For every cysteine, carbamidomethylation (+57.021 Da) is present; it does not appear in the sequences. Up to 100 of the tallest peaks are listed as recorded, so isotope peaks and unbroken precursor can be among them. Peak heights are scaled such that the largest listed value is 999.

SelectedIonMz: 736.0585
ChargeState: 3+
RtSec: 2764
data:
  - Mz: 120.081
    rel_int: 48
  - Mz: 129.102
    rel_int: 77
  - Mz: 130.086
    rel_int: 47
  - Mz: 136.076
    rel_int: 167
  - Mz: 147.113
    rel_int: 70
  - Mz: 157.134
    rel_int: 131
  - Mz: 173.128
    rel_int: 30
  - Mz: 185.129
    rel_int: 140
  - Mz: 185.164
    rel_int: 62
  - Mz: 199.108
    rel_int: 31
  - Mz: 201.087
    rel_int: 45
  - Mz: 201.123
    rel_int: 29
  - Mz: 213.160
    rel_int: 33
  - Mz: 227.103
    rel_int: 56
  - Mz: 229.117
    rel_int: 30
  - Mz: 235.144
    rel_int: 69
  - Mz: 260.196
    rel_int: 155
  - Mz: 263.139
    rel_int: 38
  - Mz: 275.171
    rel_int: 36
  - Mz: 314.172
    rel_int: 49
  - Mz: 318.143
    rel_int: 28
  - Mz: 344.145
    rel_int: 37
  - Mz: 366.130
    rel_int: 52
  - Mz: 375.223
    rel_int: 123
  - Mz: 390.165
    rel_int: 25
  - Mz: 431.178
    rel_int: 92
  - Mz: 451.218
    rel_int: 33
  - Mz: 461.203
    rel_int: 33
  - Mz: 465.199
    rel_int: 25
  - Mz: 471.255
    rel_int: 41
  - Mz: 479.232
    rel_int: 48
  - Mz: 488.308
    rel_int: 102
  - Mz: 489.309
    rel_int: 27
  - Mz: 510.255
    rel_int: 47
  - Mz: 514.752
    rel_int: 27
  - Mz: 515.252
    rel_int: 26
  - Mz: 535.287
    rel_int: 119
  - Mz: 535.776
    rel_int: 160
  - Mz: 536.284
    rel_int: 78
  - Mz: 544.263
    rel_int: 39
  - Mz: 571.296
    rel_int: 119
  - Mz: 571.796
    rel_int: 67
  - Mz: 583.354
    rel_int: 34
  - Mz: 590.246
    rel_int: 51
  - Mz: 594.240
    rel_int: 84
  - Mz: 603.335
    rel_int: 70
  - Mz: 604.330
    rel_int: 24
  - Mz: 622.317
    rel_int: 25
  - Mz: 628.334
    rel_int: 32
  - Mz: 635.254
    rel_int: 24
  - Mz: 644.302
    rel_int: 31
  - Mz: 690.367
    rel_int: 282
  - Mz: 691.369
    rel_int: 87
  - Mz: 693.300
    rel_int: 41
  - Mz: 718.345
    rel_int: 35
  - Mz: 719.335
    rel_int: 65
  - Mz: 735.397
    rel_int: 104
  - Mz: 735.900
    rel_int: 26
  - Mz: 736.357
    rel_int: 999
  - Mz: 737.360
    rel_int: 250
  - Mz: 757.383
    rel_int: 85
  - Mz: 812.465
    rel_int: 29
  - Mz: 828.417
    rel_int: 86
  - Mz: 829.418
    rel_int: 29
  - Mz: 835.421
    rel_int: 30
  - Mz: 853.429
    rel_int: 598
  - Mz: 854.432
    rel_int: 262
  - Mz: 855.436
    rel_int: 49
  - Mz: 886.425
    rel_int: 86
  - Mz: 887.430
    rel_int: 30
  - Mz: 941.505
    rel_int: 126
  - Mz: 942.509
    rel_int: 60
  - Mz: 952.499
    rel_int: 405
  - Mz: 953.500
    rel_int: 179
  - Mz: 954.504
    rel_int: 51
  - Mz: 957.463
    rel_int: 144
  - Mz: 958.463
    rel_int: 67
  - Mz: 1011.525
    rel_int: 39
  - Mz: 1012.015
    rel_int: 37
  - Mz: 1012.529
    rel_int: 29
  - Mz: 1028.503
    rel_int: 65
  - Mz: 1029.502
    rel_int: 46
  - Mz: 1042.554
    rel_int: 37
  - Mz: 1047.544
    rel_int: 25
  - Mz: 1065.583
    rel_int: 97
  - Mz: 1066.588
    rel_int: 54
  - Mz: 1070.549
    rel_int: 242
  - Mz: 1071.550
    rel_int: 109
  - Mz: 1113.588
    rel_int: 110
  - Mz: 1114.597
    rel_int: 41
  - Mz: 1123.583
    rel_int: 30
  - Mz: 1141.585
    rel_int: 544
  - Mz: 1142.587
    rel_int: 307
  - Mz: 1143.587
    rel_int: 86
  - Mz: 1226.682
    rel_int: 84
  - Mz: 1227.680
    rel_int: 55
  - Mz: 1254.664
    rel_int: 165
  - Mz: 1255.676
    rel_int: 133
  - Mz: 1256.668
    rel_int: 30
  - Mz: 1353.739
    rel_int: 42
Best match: (+42.01)-EVLAKAGTEEAIVYSDIDLK
Certainty: fairly high
Chemical formula: C98H160N22O35
Calculated mass: 2205.1416 Da
Precursor mass error: +5.4 ppm
Bond coverage: 13 of 19
Source protein: Omega-amidase NIT2 (NIT2, Q9NQR4)
Protein's organism: Homo sapiens
Precursor neutral mass: 2205.154 Da
Fragment annotation: 129.102 -> y1-18, 130.086 -> y1-17, 136.076 -> imm Y, 147.113 -> y1, 157.134 -> internal-LA-28, 185.129 -> internal-LA, 185.164 -> internal-VL-28, 201.087 -> internal-EA, 213.160 -> internal-VL, 235.144 -> internal-VY-28, 260.196 -> y2, 263.139 -> internal-VY, 314.172 -> internal-EAI, 344.145 -> internal-DID, 366.130 -> internal-YSD, 375.223 -> y3, 431.178 -> internal-TEEA, 465.199 -> internal-VYSD, 471.255 -> b9(2+), 488.308 -> y4, 489.309 -> y4 isotope, 535.776 -> b10(2+), 571.296 -> b11(2+), 571.796 -> b11(2+) isotope, 583.354 -> b5, 603.335 -> y5, 690.367 -> y6, 691.369 -> y6 isotope, 812.465 -> b8, 835.421 -> y7-18, 853.429 -> y7, 854.432 -> y7 isotope, 855.436 -> y7 2nd isotope, 941.505 -> b9, 942.509 -> b9 isotope, 952.499 -> y8, 953.500 -> y8 isotope, 954.504 -> y8 2nd isotope, 1042.554 -> a10, 1065.583 -> y9, 1066.588 -> y9 isotope, 1070.549 -> b10, 1071.550 -> b10 isotope, 1113.588 -> a11, 1114.597 -> a11 isotope, 1123.583 -> b11-18, 1141.585 -> b11, 1142.587 -> b11 isotope, 1143.587 -> b11 2nd isotope, 1254.664 -> b12, 1255.676 -> b12 isotope, 1353.739 -> b13

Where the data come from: Biological source: Homo sapiens. Peptides were fragmented with HCD.